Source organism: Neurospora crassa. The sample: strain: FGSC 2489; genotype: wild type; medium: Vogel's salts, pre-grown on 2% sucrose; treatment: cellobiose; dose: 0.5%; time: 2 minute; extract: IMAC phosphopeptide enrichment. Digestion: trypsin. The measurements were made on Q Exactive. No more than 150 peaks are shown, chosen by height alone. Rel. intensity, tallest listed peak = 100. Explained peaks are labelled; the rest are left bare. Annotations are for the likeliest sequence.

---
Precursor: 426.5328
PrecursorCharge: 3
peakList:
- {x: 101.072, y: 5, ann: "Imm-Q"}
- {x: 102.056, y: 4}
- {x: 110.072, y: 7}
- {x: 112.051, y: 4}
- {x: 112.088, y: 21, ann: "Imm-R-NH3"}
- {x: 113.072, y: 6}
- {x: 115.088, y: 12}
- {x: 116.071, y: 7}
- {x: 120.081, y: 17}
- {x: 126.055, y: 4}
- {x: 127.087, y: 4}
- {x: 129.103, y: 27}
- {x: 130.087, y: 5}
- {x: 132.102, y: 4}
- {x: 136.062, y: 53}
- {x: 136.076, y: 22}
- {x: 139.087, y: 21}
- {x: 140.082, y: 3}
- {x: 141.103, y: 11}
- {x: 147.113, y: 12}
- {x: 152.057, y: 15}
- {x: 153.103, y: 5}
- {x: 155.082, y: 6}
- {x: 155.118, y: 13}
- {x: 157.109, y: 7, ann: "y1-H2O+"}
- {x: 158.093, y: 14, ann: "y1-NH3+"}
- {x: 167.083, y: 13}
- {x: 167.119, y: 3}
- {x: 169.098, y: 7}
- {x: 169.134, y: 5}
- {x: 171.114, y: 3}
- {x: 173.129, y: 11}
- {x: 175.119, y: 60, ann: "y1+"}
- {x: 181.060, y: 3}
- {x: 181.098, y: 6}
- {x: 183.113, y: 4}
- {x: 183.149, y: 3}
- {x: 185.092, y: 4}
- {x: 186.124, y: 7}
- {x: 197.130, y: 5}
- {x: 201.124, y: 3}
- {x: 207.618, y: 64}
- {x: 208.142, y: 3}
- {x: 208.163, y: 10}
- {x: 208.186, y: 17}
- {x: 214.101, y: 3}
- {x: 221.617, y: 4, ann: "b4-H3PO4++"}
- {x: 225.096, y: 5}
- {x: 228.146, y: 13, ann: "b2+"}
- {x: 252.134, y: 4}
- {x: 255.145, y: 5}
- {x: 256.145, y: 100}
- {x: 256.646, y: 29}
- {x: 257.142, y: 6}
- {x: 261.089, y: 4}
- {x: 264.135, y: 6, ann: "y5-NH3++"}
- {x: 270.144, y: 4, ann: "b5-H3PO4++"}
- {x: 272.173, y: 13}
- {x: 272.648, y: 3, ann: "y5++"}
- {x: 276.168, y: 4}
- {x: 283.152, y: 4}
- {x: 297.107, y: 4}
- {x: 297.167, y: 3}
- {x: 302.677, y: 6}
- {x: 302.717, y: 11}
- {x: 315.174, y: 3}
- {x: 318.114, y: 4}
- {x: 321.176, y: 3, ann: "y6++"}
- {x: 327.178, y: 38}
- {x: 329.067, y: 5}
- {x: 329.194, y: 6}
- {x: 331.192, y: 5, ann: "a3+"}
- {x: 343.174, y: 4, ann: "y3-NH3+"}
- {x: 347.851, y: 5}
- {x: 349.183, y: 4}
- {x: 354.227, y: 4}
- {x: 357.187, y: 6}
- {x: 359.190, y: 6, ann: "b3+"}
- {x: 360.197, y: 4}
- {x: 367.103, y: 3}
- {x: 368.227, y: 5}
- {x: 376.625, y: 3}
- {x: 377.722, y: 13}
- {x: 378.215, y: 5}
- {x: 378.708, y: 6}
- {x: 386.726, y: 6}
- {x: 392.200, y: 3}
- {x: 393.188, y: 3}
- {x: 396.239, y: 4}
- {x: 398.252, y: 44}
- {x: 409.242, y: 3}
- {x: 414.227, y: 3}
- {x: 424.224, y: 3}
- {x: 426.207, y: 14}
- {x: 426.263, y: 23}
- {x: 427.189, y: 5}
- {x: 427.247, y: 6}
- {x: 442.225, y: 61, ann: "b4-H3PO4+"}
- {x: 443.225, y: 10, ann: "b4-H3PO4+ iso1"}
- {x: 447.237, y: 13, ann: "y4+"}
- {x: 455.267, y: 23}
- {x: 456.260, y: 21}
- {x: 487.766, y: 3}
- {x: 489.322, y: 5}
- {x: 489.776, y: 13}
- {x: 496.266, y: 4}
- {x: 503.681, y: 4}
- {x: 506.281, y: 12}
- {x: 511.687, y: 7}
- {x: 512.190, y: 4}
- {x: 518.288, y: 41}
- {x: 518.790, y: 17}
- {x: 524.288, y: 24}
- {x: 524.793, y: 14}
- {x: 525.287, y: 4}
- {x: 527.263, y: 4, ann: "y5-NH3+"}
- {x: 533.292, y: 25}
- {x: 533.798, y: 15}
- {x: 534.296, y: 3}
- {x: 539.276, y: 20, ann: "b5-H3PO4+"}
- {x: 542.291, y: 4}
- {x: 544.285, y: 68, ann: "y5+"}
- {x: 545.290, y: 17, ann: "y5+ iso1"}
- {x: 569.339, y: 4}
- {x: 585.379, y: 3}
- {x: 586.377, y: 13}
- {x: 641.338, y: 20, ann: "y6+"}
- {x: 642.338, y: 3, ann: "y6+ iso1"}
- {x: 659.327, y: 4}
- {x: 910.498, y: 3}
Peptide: RAMT[Phospho]PPPSGQR (prob. 0.99)
PTMs: phosphorylation on T4 | Molecular formula: C49H85N18O18PS | Calculated mass: 1276.5748 Da | Cleavages seen: 6 of 10 | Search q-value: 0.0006 | From protein: Uncharacterized protein (NCU06737, Q1K8U6) | Precursor neutral mass: 1276.577 Da